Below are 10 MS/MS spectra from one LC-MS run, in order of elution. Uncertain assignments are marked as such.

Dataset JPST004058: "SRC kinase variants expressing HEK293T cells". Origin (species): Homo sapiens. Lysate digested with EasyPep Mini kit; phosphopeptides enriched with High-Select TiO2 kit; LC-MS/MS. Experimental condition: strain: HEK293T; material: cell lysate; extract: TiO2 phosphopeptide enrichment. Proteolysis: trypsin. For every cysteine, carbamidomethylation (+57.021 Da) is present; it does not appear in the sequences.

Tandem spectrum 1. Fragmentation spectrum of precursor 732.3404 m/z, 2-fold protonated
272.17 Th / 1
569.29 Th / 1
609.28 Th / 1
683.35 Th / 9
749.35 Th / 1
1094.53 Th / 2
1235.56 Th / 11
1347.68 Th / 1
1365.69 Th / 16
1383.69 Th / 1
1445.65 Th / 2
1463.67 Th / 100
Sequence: VEPSSQSPGRS(+79.97)PR
Probability: 0.85
Alternatives: -
Ion assignments:
272.17 Th / 1 [y2]
569.29 Th / 1 [y11-H3PO4++]
609.28 Th / 1 [y11-H2O++]
683.35 Th / 9 [precursor-H3PO4++]
749.35 Th / 1 [y6]
1094.53 Th / 2 [b11-H3PO4]
1235.56 Th / 11 [y11]
1347.68 Th / 1 [none]
1365.69 Th / 16 [none]
1383.69 Th / 1 [none]
1445.65 Th / 2 [none]
1463.67 Th / 100 [precursor]

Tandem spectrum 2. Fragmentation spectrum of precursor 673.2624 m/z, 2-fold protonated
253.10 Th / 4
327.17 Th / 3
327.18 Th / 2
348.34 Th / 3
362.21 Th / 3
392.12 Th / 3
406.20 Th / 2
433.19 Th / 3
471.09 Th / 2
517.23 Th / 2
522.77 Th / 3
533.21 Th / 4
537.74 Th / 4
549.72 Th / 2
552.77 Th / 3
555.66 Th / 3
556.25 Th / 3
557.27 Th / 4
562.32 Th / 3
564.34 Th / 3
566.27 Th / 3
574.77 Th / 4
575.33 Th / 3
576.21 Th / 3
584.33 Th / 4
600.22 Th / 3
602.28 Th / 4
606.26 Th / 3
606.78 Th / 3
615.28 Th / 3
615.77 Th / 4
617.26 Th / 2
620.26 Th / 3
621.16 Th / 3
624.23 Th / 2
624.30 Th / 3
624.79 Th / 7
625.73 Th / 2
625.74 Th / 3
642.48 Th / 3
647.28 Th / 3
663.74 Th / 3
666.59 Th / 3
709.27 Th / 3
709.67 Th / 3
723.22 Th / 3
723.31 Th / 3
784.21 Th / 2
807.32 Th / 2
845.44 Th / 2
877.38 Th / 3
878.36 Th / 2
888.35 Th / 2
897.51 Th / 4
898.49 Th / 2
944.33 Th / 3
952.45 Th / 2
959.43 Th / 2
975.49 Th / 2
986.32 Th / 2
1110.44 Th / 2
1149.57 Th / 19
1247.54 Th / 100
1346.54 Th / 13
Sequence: GSGS(+79.97)PT(+79.97)HSLSQK
Probability: 0.30
Alternatives: GSGS(+79.97)PTHS(+79.97)LSQK [0.25]; GS(+79.97)GSPT(+79.97)HSLSQK [0.10]; GS(+79.97)GSPTHS(+79.97)LSQK [0.10]
These differ only in where the modification sits.
Ion assignments (first sequence):
253.10 Th / 4 [none]
327.17 Th / 3 [none]
327.18 Th / 2 [none]
348.34 Th / 3 [none]
362.21 Th / 3 [y3]
392.12 Th / 3 [none]
406.20 Th / 2 [none]
433.19 Th / 3 [none]
471.09 Th / 2 [none]
517.23 Th / 2 [none]
522.77 Th / 3 [none]
533.21 Th / 4 [none]
537.74 Th / 4 [none]
549.72 Th / 2 [none]
552.77 Th / 3 [none]
555.66 Th / 3 [none]
556.25 Th / 3 [none]
557.27 Th / 4 [none]
562.32 Th / 3 [y5]
564.34 Th / 3 [none]
566.27 Th / 3 [none]
574.77 Th / 4 [none]
575.33 Th / 3 [none]
576.21 Th / 3 [none]
584.33 Th / 4 [none]
600.22 Th / 3 [b11++]
602.28 Th / 4 [none]
606.26 Th / 3 [none]
606.78 Th / 3 [none]
615.28 Th / 3 [none]
615.77 Th / 4 [none]
617.26 Th / 2 [none]
620.26 Th / 3 [none]
621.16 Th / 3 [none]
624.23 Th / 2 [none]
624.30 Th / 3 [none]
624.79 Th / 7 [none]
625.73 Th / 2 [none]
625.74 Th / 3 [none]
642.48 Th / 3 [none]
647.28 Th / 3 [none]
663.74 Th / 3 [none]
666.59 Th / 3 [none]
709.27 Th / 3 [none]
709.67 Th / 3 [none]
723.22 Th / 3 [none]
723.31 Th / 3 [none]
784.21 Th / 2 [b7]
807.32 Th / 2 [none]
845.44 Th / 2 [none]
877.38 Th / 3 [none]
878.36 Th / 2 [none]
888.35 Th / 2 [none]
897.51 Th / 4 [none]
898.49 Th / 2 [none]
944.33 Th / 3 [none]
952.45 Th / 2 [none]
959.43 Th / 2 [y8-H2O]
975.49 Th / 2 [none]
986.32 Th / 2 [none]
1110.44 Th / 2 [none]
1149.57 Th / 19 [none]
1247.54 Th / 100 [none]
1346.54 Th / 13 [none]

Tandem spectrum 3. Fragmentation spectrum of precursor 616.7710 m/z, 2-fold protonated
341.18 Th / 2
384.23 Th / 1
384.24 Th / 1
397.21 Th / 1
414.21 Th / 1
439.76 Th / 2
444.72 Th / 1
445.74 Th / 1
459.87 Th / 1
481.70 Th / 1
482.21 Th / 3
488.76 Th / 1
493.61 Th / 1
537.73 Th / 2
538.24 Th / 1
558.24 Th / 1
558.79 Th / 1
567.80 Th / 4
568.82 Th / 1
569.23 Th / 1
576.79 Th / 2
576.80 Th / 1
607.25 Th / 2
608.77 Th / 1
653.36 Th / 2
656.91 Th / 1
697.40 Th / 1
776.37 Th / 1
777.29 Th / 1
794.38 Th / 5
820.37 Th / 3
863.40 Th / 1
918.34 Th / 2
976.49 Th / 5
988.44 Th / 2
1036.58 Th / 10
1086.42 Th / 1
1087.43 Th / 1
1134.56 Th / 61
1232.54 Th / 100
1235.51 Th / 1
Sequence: SALS(+79.97)PSKS(+79.97)PAK
Probability: 0.85
Alternatives: -
Ion assignments:
341.18 Th / 2 [b4-H3PO4]
384.23 Th / 1 [y4-H3PO4]
384.24 Th / 1 [none]
397.21 Th / 1 [none]
414.21 Th / 1 [none]
439.76 Th / 2 [none]
444.72 Th / 1 [none]
445.74 Th / 1 [none]
459.87 Th / 1 [none]
481.70 Th / 1 [none]
482.21 Th / 3 [y4]
488.76 Th / 1 [none]
493.61 Th / 1 [none]
537.73 Th / 2 [y9++]
538.24 Th / 1 [none]
558.24 Th / 1 [none]
558.79 Th / 1 [none]
567.80 Th / 4 [none]
568.82 Th / 1 [none]
569.23 Th / 1 [none]
576.79 Th / 2 [none]
576.80 Th / 1 [none]
607.25 Th / 2 [none]
608.77 Th / 1 [none]
653.36 Th / 2 [b7-H3PO4]
656.91 Th / 1 [none]
697.40 Th / 1 [none]
776.37 Th / 1 [y7-H2O]
777.29 Th / 1 [none]
794.38 Th / 5 [y7]
820.37 Th / 3 [b8-H3PO4]
863.40 Th / 1 [y8-H3PO4]
918.34 Th / 2 [b8]
976.49 Th / 5 [y9-H3PO4]
988.44 Th / 2 [b10-H3PO4]
1036.58 Th / 10 [none]
1086.42 Th / 1 [b10]
1087.43 Th / 1 [b10 isotope]
1134.56 Th / 61 [none]
1232.54 Th / 100 [precursor]
1235.51 Th / 1 [none]

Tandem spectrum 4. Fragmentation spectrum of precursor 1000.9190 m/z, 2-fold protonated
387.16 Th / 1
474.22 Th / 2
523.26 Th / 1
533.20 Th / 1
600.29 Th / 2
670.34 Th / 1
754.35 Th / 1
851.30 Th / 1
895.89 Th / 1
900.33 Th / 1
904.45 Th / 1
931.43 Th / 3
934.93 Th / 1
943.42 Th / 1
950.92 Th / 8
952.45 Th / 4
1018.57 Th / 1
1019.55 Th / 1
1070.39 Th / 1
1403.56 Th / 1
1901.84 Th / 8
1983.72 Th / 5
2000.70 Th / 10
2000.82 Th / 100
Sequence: LPQSSSSESS(+79.97)PPS(+79.97)PQPTK
Probability: 0.20
Alternatives: LPQSSSS(+79.97)ESSPPS(+79.97)PQPTK [0.10]; LPQSSSSES(+79.97)SPPS(+79.97)PQPTK [0.10]
These differ only in where the modification sits.
Ion assignments (first sequence):
387.16 Th / 1 [none]
474.22 Th / 2 [none]
523.26 Th / 1 [none]
533.20 Th / 1 [none]
600.29 Th / 2 [b6]
670.34 Th / 1 [none]
754.35 Th / 1 [none]
851.30 Th / 1 [none]
895.89 Th / 1 [none]
900.33 Th / 1 [none]
904.45 Th / 1 [none]
931.43 Th / 3 [y8]
934.93 Th / 1 [none]
943.42 Th / 1 [none]
950.92 Th / 8 [none]
952.45 Th / 4 [none]
1018.57 Th / 1 [none]
1019.55 Th / 1 [none]
1070.39 Th / 1 [b10]
1403.56 Th / 1 [none]
1901.84 Th / 8 [none]
1983.72 Th / 5 [none]
2000.70 Th / 10 [none]
2000.82 Th / 100 [precursor]

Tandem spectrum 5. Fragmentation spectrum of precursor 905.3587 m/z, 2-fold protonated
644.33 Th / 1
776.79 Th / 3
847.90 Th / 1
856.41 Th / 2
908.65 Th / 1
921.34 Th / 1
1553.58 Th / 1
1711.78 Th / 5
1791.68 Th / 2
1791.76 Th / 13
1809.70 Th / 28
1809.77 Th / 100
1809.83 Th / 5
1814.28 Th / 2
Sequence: TGVAGEDMQDNS(+79.97)GTYGK
Probability: 0.25
Alternatives: TGVAGEDMQDNSGTY(+79.97)GK [0.25]; TGVAGEDMQDNSGT(+79.97)YGK [0.10]
These differ only in where the modification sits.
Ion assignments (first sequence):
644.33 Th / 1 [none]
776.79 Th / 3 [y14++]
847.90 Th / 1 [none]
856.41 Th / 2 [none]
908.65 Th / 1 [none]
921.34 Th / 1 [y8]
1553.58 Th / 1 [none]
1711.78 Th / 5 [none]
1791.68 Th / 2 [none]
1791.76 Th / 13 [none]
1809.70 Th / 28 [precursor]
1809.77 Th / 100 [none]
1809.83 Th / 5 [none]
1814.28 Th / 2 [none]

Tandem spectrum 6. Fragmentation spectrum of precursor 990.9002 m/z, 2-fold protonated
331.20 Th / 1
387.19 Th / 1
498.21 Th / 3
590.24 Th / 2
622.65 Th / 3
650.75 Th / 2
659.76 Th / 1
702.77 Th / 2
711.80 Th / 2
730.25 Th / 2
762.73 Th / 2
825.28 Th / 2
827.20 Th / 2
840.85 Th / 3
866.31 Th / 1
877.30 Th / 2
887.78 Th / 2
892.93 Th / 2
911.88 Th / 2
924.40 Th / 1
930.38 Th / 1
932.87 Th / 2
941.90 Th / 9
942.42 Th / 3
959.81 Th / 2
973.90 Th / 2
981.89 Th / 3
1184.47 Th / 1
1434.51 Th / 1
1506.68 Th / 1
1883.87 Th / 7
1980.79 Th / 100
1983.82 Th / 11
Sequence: TTKS(+79.97)PSDSGY(+79.97)SYETIGK
Probability: 0.25
Alternatives: TTKS(+79.97)PSDSGYS(+79.97)YETIGK [0.15]; TTKS(+79.97)PSDSGYSY(+79.97)ETIGK [0.15]; TTKS(+79.97)PSDS(+79.97)GYSYETIGK [0.10]
These differ only in where the modification sits.
Ion assignments (first sequence):
331.20 Th / 1 [b3]
387.19 Th / 1 [none]
498.21 Th / 3 [none]
590.24 Th / 2 [none]
622.65 Th / 3 [none]
650.75 Th / 2 [none]
659.76 Th / 1 [none]
702.77 Th / 2 [none]
711.80 Th / 2 [none]
730.25 Th / 2 [none]
762.73 Th / 2 [none]
825.28 Th / 2 [none]
827.20 Th / 2 [none]
840.85 Th / 3 [y15-H3PO4++]
866.31 Th / 1 [none]
877.30 Th / 2 [none]
887.78 Th / 2 [none]
892.93 Th / 2 [none]
911.88 Th / 2 [none]
924.40 Th / 1 [none]
930.38 Th / 1 [none]
932.87 Th / 2 [none]
941.90 Th / 9 [precursor-H3PO4++]
942.42 Th / 3 [none]
959.81 Th / 2 [none]
973.90 Th / 2 [none]
981.89 Th / 3 [precursor-H2O++]
1184.47 Th / 1 [y10]
1434.51 Th / 1 [b12]
1506.68 Th / 1 [none]
1883.87 Th / 7 [none]
1980.79 Th / 100 [precursor]
1983.82 Th / 11 [none]

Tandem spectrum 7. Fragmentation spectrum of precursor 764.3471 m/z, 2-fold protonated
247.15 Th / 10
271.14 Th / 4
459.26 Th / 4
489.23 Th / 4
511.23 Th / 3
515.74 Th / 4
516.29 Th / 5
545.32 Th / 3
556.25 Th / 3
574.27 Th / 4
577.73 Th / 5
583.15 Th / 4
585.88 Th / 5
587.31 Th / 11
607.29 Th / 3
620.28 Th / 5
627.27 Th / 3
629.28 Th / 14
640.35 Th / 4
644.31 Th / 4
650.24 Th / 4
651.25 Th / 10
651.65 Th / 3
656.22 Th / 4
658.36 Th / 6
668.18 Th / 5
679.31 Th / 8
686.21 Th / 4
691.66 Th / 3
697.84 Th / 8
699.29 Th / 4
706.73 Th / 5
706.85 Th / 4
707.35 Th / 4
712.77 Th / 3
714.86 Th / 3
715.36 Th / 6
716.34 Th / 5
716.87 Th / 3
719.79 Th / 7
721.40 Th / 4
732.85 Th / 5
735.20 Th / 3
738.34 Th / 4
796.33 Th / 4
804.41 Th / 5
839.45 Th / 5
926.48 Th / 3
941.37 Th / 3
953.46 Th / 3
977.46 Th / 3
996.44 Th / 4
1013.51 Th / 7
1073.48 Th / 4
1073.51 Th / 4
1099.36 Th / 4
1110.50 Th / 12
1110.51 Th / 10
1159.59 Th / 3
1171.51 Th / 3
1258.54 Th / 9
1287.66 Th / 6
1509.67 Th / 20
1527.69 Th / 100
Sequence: GNVFSS(+79.97)PTAAGTPNK
Probability: 0.70
Alternatives: GNVFS(+79.97)SPTAAGTPNK [0.30]
These differ only in where the modification sits.
Ion assignments (first sequence):
247.15 Th / 10 [none]
271.14 Th / 4 [b3]
459.26 Th / 4 [y4]
489.23 Th / 4 [none]
511.23 Th / 3 [none]
515.74 Th / 4 [none]
516.29 Th / 5 [y5]
545.32 Th / 3 [none]
556.25 Th / 3 [none]
574.27 Th / 4 [b6-H3PO4]
577.73 Th / 5 [none]
583.15 Th / 4 [none]
585.88 Th / 5 [none]
587.31 Th / 11 [y6]
607.29 Th / 3 [none]
620.28 Th / 5 [y12-H2O++]
627.27 Th / 3 [none]
629.28 Th / 14 [y12++]
640.35 Th / 4 [y7-H2O]
644.31 Th / 4 [none]
650.24 Th / 4 [none]
651.25 Th / 10 [none]
651.65 Th / 3 [none]
656.22 Th / 4 [none]
658.36 Th / 6 [y7]
668.18 Th / 5 [none]
679.31 Th / 8 [none]
686.21 Th / 4 [none]
691.66 Th / 3 [none]
697.84 Th / 8 [none]
699.29 Th / 4 [none]
706.73 Th / 5 [none]
706.85 Th / 4 [none]
707.35 Th / 4 [none]
712.77 Th / 3 [none]
714.86 Th / 3 [none]
715.36 Th / 6 [precursor-H3PO4++]
716.34 Th / 5 [none]
716.87 Th / 3 [none]
719.79 Th / 7 [none]
721.40 Th / 4 [none]
732.85 Th / 5 [none]
735.20 Th / 3 [none]
738.34 Th / 4 [none]
796.33 Th / 4 [none]
804.41 Th / 5 [none]
839.45 Th / 5 [none]
926.48 Th / 3 [none]
941.37 Th / 3 [b9]
953.46 Th / 3 [none]
977.46 Th / 3 [none]
996.44 Th / 4 [none]
1013.51 Th / 7 [none]
1073.48 Th / 4 [none]
1073.51 Th / 4 [none]
1099.36 Th / 4 [none]
1110.50 Th / 12 [y11]
1110.51 Th / 10 [none]
1159.59 Th / 3 [y12-H3PO4]
1171.51 Th / 3 [none]
1258.54 Th / 9 [none]
1287.66 Th / 6 [none]
1509.67 Th / 20 [none]
1527.69 Th / 100 [precursor]

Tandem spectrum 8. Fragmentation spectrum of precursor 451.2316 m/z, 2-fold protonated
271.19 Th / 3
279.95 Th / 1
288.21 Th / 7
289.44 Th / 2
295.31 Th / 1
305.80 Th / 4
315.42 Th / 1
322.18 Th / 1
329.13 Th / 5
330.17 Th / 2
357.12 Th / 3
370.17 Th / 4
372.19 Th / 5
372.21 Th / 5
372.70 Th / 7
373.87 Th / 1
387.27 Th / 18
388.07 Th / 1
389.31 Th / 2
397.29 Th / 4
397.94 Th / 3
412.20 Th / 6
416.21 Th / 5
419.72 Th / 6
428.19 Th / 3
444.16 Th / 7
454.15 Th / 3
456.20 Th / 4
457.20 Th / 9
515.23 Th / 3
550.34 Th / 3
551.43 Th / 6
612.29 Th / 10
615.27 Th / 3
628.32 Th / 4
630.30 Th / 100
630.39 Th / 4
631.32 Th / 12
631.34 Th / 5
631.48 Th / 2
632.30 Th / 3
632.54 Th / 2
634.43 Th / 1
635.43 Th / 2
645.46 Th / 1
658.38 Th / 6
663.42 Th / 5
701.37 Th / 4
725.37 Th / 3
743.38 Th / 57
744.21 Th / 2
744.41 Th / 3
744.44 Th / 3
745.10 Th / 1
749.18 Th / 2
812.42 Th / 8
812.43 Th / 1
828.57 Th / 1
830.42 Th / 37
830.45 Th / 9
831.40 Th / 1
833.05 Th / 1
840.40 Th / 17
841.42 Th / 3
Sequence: ASLY(+79.97)VIR
Probability: 0.99
Alternatives: -
Ion assignments:
271.19 Th / 3 [none]
279.95 Th / 1 [none]
288.21 Th / 7 [y2]
289.44 Th / 2 [none]
295.31 Th / 1 [none]
305.80 Th / 4 [none]
315.42 Th / 1 [none]
322.18 Th / 1 [none]
329.13 Th / 5 [int. LY(+79.97)-CO]
330.17 Th / 2 [none]
357.12 Th / 3 [int. LY(+79.97)]
370.17 Th / 4 [none]
372.19 Th / 5 [y5++]
372.21 Th / 5 [none]
372.70 Th / 7 [none]
373.87 Th / 1 [none]
387.27 Th / 18 [y3]
388.07 Th / 1 [none]
389.31 Th / 2 [none]
397.29 Th / 4 [none]
397.94 Th / 3 [none]
412.20 Th / 6 [none]
416.21 Th / 5 [none]
419.72 Th / 6 [none]
428.19 Th / 3 [none]
444.16 Th / 7 [int. SLY(+79.97)]
454.15 Th / 3 [none]
456.20 Th / 4 [none]
457.20 Th / 9 [none]
515.23 Th / 3 [none]
550.34 Th / 3 [none]
551.43 Th / 6 [none]
612.29 Th / 10 [y4-H2O]
615.27 Th / 3 [none]
628.32 Th / 4 [none]
630.30 Th / 100 [y4]
630.39 Th / 4 [none]
631.32 Th / 12 [none]
631.34 Th / 5 [none]
631.48 Th / 2 [none]
632.30 Th / 3 [none]
632.54 Th / 2 [none]
634.43 Th / 1 [none]
635.43 Th / 2 [none]
645.46 Th / 1 [none]
658.38 Th / 6 [none]
663.42 Th / 5 [none]
701.37 Th / 4 [none]
725.37 Th / 3 [none]
743.38 Th / 57 [y5]
744.21 Th / 2 [none]
744.41 Th / 3 [none]
744.44 Th / 3 [none]
745.10 Th / 1 [none]
749.18 Th / 2 [none]
812.42 Th / 8 [y6-H2O]
812.43 Th / 1 [none]
828.57 Th / 1 [none]
830.42 Th / 37 [y6]
830.45 Th / 9 [none]
831.40 Th / 1 [none]
833.05 Th / 1 [none]
840.40 Th / 17 [none]
841.42 Th / 3 [none]

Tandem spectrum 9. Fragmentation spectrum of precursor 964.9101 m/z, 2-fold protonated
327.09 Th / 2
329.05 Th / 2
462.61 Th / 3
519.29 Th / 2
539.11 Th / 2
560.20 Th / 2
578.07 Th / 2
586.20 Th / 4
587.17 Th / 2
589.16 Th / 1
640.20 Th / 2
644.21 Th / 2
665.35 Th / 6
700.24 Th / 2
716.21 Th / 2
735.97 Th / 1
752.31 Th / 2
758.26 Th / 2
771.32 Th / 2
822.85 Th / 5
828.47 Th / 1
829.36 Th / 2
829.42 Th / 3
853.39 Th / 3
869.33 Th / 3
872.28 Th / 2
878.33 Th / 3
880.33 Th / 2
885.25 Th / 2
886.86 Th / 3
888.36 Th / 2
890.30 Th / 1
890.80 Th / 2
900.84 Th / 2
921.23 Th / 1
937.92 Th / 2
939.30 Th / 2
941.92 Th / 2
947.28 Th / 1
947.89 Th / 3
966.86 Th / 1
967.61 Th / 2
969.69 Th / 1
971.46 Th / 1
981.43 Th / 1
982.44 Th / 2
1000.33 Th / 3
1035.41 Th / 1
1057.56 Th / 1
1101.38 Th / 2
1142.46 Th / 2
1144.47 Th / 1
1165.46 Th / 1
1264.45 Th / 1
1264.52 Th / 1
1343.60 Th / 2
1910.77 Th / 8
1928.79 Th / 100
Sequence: GVEGY(+79.97)GNDQTYFEEIK
Probability: 0.90
Alternatives: -
Ion assignments:
327.09 Th / 2 [none]
329.05 Th / 2 [none]
462.61 Th / 3 [none]
519.29 Th / 2 [none]
539.11 Th / 2 [none]
560.20 Th / 2 [none]
578.07 Th / 2 [none]
586.20 Th / 4 [b5]
587.17 Th / 2 [none]
589.16 Th / 1 [none]
640.20 Th / 2 [none]
644.21 Th / 2 [none]
665.35 Th / 6 [y5]
700.24 Th / 2 [none]
716.21 Th / 2 [none]
735.97 Th / 1 [none]
752.31 Th / 2 [none]
758.26 Th / 2 [none]
771.32 Th / 2 [none]
822.85 Th / 5 [none]
828.47 Th / 1 [none]
829.36 Th / 2 [none]
829.42 Th / 3 [none]
853.39 Th / 3 [none]
869.33 Th / 3 [none]
872.28 Th / 2 [b8]
878.33 Th / 3 [y14-NH3++]
880.33 Th / 2 [none]
885.25 Th / 2 [none]
886.86 Th / 3 [y14++]
888.36 Th / 2 [none]
890.30 Th / 1 [none]
890.80 Th / 2 [none]
900.84 Th / 2 [none]
921.23 Th / 1 [none]
937.92 Th / 2 [none]
939.30 Th / 2 [none]
941.92 Th / 2 [none]
947.28 Th / 1 [none]
947.89 Th / 3 [none]
966.86 Th / 1 [none]
967.61 Th / 2 [none]
969.69 Th / 1 [none]
971.46 Th / 1 [none]
981.43 Th / 1 [none]
982.44 Th / 2 [none]
1000.33 Th / 3 [b9]
1035.41 Th / 1 [none]
1057.56 Th / 1 [none]
1101.38 Th / 2 [b10]
1142.46 Th / 2 [none]
1144.47 Th / 1 [none]
1165.46 Th / 1 [none]
1264.45 Th / 1 [b11]
1264.52 Th / 1 [none]
1343.60 Th / 2 [y11]
1910.77 Th / 8 [none]
1928.79 Th / 100 [precursor]

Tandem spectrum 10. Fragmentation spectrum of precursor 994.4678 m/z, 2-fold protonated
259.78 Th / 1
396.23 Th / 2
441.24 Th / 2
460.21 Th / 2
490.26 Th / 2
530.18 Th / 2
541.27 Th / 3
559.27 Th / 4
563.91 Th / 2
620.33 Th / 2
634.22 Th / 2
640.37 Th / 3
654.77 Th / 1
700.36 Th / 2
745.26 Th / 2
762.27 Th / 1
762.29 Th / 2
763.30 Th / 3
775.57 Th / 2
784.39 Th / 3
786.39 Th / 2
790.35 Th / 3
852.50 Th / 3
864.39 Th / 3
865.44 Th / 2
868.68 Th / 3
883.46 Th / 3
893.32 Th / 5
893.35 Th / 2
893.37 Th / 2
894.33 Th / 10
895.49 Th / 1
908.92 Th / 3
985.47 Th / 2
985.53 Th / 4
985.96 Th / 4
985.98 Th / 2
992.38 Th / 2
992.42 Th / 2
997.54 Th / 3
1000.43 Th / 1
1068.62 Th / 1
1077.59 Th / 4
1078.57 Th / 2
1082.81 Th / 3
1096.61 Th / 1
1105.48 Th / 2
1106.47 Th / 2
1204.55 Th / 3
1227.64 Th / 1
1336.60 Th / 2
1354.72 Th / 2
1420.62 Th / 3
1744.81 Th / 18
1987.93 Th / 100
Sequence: ATAPVQSEVLVMQSEY(+79.97)R
Probability: 0.99
Alternatives: -
Ion assignments:
259.78 Th / 1 [none]
396.23 Th / 2 [int. APVQ]
441.24 Th / 2 [none]
460.21 Th / 2 [none]
490.26 Th / 2 [none]
530.18 Th / 2 [none]
541.27 Th / 3 [int. PVQSE]
559.27 Th / 4 [none]
563.91 Th / 2 [none]
620.33 Th / 2 [none]
634.22 Th / 2 [y4]
640.37 Th / 3 [none]
654.77 Th / 1 [none]
700.36 Th / 2 [none]
745.26 Th / 2 [y5-NH3]
762.27 Th / 1 [none]
762.29 Th / 2 [y5]
763.30 Th / 3 [none]
775.57 Th / 2 [none]
784.39 Th / 3 [b8]
786.39 Th / 2 [none]
790.35 Th / 3 [none]
852.50 Th / 3 [none]
864.39 Th / 3 [y14-NH3++]
865.44 Th / 2 [b9-H2O]
868.68 Th / 3 [none]
883.46 Th / 3 [b9]
893.32 Th / 5 [y6]
893.35 Th / 2 [none]
893.37 Th / 2 [none]
894.33 Th / 10 [none]
895.49 Th / 1 [none]
908.92 Th / 3 [none]
985.47 Th / 2 [precursor-H2O++]
985.53 Th / 4 [none]
985.96 Th / 4 [precursor-NH3++]
985.98 Th / 2 [none]
992.38 Th / 2 [y7]
992.42 Th / 2 [none]
997.54 Th / 3 [none]
1000.43 Th / 1 [none]
1068.62 Th / 1 [none]
1077.59 Th / 4 [b11-H2O]
1078.57 Th / 2 [b11-NH3]
1082.81 Th / 3 [none]
1096.61 Th / 1 [none]
1105.48 Th / 2 [y8]
1106.47 Th / 2 [y8 isotope]
1204.55 Th / 3 [y9]
1227.64 Th / 1 [none]
1336.60 Th / 2 [none]
1354.72 Th / 2 [b13]
1420.62 Th / 3 [y11]
1744.81 Th / 18 [y14]
1987.93 Th / 100 [precursor]